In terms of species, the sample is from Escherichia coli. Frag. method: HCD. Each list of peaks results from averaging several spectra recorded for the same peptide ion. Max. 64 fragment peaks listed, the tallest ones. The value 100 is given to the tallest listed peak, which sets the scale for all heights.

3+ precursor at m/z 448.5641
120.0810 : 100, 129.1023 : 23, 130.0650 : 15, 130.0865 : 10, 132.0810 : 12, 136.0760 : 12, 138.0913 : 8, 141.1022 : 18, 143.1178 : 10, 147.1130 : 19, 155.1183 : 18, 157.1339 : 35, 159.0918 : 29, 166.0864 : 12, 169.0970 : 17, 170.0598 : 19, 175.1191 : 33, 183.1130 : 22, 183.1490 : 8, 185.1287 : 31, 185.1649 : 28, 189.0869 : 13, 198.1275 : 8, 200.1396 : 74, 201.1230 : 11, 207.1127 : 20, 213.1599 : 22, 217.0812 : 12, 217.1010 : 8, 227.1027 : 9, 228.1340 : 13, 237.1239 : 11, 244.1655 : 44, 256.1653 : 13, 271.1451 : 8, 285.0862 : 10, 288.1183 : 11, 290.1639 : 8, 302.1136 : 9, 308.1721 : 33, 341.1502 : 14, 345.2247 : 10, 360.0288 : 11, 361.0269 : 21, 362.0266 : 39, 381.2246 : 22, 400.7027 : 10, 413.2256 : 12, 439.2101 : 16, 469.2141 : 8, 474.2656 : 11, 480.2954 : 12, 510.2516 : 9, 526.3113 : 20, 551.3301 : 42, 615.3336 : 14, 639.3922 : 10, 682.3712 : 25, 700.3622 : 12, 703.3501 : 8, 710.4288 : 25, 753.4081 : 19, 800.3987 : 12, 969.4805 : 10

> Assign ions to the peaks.
| m/z | ion |
|---|---|
| 147.11 | y1 |
| 244.17 | y2 |
| 381.22 | y3 |
| 480.30 | y4 |
| 551.33 | y5 |
| 682.37 | y6 |
| 753.41 | y7 |
| 969.48 | y9 |
| 228.13 | b2 |
| 129.10 | y1-H2O |
| 130.09 | y1-NH3 |
| 200.14 | a2 |
| 288.12 | int(SEA) |
| 308.17 | int(AVH) |
| 439.21 | int(MAVH) |
| 120.08 | immonium F |

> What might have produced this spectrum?
NLFSEAMAVHPK
Estimated confidence: confident

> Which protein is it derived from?
Cation/acetate symporter ActP (actP, P32705), residues 236 to 247.

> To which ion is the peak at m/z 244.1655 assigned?
Ion y2 is the peak at m/z 244.1655: the last 2 residues (PK), charge 1+.

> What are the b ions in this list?
b2.

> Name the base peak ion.
Identity of m/z 120.0810: immonium F - the immonium ion of phenylalanine.